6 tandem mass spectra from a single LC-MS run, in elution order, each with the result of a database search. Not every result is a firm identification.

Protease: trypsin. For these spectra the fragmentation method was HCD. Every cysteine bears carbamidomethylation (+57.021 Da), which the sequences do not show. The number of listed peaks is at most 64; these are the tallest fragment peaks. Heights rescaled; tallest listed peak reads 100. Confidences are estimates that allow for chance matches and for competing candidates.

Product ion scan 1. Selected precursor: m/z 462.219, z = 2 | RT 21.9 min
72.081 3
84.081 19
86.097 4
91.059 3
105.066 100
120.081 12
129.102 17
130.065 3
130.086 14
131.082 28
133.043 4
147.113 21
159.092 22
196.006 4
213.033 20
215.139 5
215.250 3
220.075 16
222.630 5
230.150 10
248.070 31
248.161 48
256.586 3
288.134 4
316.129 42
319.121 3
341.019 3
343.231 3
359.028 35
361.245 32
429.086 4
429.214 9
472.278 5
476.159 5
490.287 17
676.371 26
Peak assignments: y1 = 147.113; y2 = 248.161; y3 = 361.245; y4 = 490.287; y5 = 676.371; b2 = 248.070; y1-18 = 129.102; y1-17 = 130.086; y2-18 = 230.150; y3-18 = 343.231; y4-18 = 472.278; a2 = 220.075; internal IT = 215.139; internal WE-28 = 288.134; internal WE = 316.129; internal WEI = 429.214; internal CWE = 476.159; K-17 immonium = 84.081; L/I immonium = 86.097; C(cam) immonium = 133.043; W immonium = 159.092
Best match: SCWEITK
Posterior probability: 99%
Runners-up: none in contention
Matched intensity: 61%

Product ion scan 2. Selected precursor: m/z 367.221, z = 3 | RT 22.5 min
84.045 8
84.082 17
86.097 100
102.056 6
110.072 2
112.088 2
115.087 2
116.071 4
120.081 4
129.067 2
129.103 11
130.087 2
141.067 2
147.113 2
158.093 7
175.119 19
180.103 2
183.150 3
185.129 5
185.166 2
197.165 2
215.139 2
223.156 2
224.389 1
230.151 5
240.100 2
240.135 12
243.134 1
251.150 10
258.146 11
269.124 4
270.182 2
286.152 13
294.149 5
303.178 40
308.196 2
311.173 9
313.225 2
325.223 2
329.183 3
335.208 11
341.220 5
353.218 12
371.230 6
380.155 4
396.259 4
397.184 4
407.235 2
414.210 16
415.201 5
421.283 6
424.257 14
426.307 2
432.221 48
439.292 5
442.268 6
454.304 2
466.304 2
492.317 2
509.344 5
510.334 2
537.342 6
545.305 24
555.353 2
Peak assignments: y1 = 175.119; y2 = 303.178; y3 = 432.221; y4 = 545.305; b2 = 258.146; b3 = 371.230; b4 = 442.268; b5 = 555.353; y1-17 = 158.093; y2-17 = 286.152; y3-18 = 414.210; b2-18 = 240.135; b3-18 = 353.218; b4-18 = 424.257; b5-18 = 537.342; a1 = 102.056; a2 = 230.151; internal IA = 185.129; internal LE-28 = 215.139; internal LE = 243.134; internal KIA = 313.225; internal KIAL = 426.307; E-18 immonium = 84.045; K-17 immonium = 84.082; L/I immonium = 86.097; R-17 immonium = 112.088
Best match: EKIALLEQR
Posterior probability: 50%
Runners-up: EKLALLEQR 50%

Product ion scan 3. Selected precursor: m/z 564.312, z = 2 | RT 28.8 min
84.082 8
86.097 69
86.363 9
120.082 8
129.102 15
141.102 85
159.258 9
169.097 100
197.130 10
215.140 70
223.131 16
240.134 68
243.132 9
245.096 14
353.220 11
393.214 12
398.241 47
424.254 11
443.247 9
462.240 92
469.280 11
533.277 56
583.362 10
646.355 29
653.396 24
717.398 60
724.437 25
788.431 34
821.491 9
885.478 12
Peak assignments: no assignments
Best match: not identified

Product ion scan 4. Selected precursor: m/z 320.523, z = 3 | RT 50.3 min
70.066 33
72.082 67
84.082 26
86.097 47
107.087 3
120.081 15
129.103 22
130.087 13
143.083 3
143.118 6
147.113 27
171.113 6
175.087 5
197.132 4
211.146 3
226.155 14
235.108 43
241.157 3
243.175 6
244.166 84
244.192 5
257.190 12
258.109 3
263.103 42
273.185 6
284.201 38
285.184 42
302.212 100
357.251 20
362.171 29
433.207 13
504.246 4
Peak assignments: y1 = 147.113; y2 = 244.166; y3 = 357.251; b2 = 263.103; b3 = 362.171; b4 = 433.207; b5 = 504.246; y1-18 = 129.103; y1-17 = 130.087; y2-18 = 226.155; a2 = 235.108; internal AA = 143.083; internal VA-28 = 143.118; internal VA = 171.113; internal LP = 211.146; P immonium = 70.066; V immonium = 72.082; K-17 immonium = 84.082; L/I immonium = 86.097; F immonium = 120.081
Best match: DFVAAVLPK
Posterior probability: 99%
Runners-up: none in contention
Matched intensity: 70%

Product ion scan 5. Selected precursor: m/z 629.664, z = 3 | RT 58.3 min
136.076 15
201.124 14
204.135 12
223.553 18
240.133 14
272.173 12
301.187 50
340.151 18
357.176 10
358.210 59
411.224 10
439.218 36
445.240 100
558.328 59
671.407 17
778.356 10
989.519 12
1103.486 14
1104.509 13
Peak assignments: y2 = 204.135; y3 = 301.187; y4 = 358.210; y5 = 445.240; y6 = 558.328; y7 = 671.407; b3 = 340.151; b4 = 439.218; b9 = 1103.486; a4 = 411.224; internal IS = 201.124; Y immonium = 136.076
Best match: (-17.03)-QDLVYEKEDLLISGPGK
Posterior probability: 99%
Runners-up: none in contention
Matched intensity: 82%

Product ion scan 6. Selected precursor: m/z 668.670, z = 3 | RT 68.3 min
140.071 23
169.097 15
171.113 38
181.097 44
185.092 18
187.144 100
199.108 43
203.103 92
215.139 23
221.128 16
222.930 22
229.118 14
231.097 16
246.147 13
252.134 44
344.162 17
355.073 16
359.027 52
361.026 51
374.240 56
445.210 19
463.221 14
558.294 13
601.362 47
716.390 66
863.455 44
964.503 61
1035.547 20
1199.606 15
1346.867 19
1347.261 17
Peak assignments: y4 = 374.240; y6 = 601.362; y7 = 716.390; y8 = 863.455; y9 = 964.503; y10 = 1035.547; b2 = 231.097; a2 = 203.103
Best match: TEPTYTIYATFDNIGGLK
Posterior probability: 90%
Runners-up: none in contention
Matched intensity: 38%